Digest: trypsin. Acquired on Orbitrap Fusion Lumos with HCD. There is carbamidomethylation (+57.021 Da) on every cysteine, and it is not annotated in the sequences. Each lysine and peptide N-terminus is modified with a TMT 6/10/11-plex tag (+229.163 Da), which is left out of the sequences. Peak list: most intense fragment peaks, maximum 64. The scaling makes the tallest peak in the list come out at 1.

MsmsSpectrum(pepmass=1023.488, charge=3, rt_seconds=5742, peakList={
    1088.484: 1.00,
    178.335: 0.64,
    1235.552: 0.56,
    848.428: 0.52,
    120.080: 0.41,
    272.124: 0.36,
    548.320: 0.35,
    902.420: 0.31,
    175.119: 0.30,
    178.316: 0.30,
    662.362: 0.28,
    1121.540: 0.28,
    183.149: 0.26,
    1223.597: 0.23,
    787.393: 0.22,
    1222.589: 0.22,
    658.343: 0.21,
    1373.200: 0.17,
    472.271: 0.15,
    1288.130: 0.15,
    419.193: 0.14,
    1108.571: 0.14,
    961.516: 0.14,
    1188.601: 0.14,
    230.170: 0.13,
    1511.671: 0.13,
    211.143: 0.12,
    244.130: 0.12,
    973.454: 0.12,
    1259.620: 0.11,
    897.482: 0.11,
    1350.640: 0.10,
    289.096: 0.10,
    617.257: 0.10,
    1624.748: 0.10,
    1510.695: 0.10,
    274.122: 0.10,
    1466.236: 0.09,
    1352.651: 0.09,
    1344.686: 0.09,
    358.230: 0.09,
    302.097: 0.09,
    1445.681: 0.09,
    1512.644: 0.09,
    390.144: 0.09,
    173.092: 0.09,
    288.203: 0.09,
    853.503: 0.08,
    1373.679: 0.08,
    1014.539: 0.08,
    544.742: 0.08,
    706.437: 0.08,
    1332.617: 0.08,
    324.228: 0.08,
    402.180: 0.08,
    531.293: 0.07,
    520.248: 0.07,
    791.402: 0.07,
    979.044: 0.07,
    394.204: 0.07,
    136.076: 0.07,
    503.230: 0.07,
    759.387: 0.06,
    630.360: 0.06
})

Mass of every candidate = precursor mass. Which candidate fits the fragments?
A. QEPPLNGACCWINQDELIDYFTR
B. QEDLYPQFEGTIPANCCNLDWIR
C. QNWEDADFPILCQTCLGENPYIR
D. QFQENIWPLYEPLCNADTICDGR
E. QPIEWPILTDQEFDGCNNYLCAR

Option C: QNWEDADFPILCQTCLGENPYIR. Matched b and y ions: 2 for A, 3 for B, 21 for C, 2 for D and 2 for E.

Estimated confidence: 0.99
Marked peaks: 120.080 = imm(F), 136.076 = imm(Y), 175.119 = y1, 183.149 = internal PI-CO, 211.143 = internal PI, 230.170 = intact tag, 274.122 = internal LC, 288.203 = y2, 289.096 = internal CQ, 302.097 = internal DAD, 324.228 = internal PIL, 358.230 = b1, 390.144 = internal CQT, 402.180 = internal LCQ, 472.271 = b2, 503.230 = internal LCQT, 531.293 = y4-NH3, 548.320 = y4, 630.360 = a3, 658.343 = b3, 662.362 = y5, 787.393 = b4, 791.402 = y6, 848.428 = y7, 902.420 = b5, 961.516 = y8, 973.454 = b6, 1088.484 = b7, 1121.540 = y9, 1222.589 = y10, 1223.597 = y10 isotope, 1235.552 = b8, 1332.617 = b9, 1350.640 = y11, 1445.681 = b10, 1510.695 = y12